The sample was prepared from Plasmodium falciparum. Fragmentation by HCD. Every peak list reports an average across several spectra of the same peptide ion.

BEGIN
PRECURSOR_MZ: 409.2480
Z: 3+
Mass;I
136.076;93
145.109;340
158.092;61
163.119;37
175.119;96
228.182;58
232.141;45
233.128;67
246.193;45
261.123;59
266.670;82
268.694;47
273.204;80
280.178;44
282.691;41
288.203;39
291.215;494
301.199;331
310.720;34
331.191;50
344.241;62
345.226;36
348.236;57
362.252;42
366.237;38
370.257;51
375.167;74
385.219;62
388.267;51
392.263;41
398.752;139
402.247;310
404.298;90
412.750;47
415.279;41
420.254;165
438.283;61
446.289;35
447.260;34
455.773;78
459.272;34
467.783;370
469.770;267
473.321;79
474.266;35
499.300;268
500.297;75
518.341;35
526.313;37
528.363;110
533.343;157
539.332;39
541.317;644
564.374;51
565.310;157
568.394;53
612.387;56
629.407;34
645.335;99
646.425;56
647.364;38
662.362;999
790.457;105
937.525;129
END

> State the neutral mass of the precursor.
1224.722 Da, which is the difference m/z − 1.00728 multiplied by 3.

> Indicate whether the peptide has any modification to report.
Reportable modification: yes; an iTRAQ 4-plex tag on the N-terminus and an iTRAQ 4-plex tag on K2.

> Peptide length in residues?
Residue count: 7.

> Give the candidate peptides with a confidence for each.
[+144.1021]-FK[+144.1021]PYNLR
Chance of being right: 99%

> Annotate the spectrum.
136.076 imm. Y | 145.109 cleaved tag | 158.092 y1-NH3+ | 175.119 y1+ | 282.691 b2++ | 288.203 y2+ | 375.167 internal-PYN | 385.219 y3-NH3+ | 402.247 y3+ | 412.750 b4++ | 459.272 y6-NH3++ | 467.783 y6++ | 469.770 b5++ | 526.313 b6++ | 564.374 b2+ | 565.310 y4+ | 645.335 y5-NH3+ | 647.364 internal-K[+144.1021]PYN | 662.362 y5+

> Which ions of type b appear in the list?
b2, b4, b5 and b6.